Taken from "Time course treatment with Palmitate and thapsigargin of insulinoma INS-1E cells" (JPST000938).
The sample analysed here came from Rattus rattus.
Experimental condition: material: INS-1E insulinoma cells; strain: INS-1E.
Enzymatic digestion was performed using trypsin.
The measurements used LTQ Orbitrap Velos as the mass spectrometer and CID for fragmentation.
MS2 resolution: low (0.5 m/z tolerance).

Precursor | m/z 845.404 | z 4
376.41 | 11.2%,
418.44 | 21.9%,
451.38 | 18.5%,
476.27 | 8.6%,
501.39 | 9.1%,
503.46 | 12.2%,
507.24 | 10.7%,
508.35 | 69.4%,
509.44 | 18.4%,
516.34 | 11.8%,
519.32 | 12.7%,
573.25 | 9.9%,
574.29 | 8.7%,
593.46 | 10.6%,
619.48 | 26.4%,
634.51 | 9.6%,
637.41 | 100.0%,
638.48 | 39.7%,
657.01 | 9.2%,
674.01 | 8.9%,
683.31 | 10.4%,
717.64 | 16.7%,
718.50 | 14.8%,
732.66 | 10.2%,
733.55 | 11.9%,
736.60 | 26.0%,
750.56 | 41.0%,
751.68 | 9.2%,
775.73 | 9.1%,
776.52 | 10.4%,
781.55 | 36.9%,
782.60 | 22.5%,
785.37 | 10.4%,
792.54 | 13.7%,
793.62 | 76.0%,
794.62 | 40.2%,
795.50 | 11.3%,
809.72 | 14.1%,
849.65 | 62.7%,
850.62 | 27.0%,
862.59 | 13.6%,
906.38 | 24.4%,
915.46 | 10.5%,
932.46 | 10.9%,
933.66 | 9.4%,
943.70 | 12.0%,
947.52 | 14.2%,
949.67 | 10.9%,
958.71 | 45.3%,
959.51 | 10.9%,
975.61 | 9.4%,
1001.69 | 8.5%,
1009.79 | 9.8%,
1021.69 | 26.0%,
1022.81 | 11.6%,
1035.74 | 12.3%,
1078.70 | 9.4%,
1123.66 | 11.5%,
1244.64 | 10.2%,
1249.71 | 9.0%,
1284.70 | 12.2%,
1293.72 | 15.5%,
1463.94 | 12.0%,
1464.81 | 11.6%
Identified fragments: y1 +K[iTRAQ8plex] at 451.38, y2 +G at 508.35, y3 +E at 637.41, y4 +V at 736.60, y5 +G at 793.62, y7 +GV at 949.67, y15^2+ at 958.71, b1 +[iTRAQ8plex]-L at 418.44, b4 +TC[Carbamidomethyl]A at 750.56, b7 +VGD at 1021.69, b8 +G at 1078.70, b10 +GN at 1249.71, b12 +DV at 1463.94, y3-18 at 619.48, b22-18^2+ at 1284.70, b5 or b14^2+ at 849.65, b22^2+ or y10-18 at 1293.72, y2 isotope at 509.44, y3 isotope at 638.48, b4 isotope at 751.68, y5 isotope at 794.62, b7 isotope at 1022.81
Peptide call: [iTRAQ8plex]-LTC[Carbamidomethyl]AVGDGGNDVSM[Oxidation]IQESDC[Carbamidomethyl]GVGVEGK[iTRAQ8plex], secure
Mods: an iTRAQ 8-plex tag on the N-terminus, carbamidomethylation on C3, oxidation on M14, carbamidomethylation on C20 and an iTRAQ 8-plex tag on K27 | Chemical formula: C123[13C]14H228N38[15N]2O52S3 | Explained intensity: 57% | Backbone bonds with an ion: 12 of 26 | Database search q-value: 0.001 | Precursor neutral mass: 3377.587 Da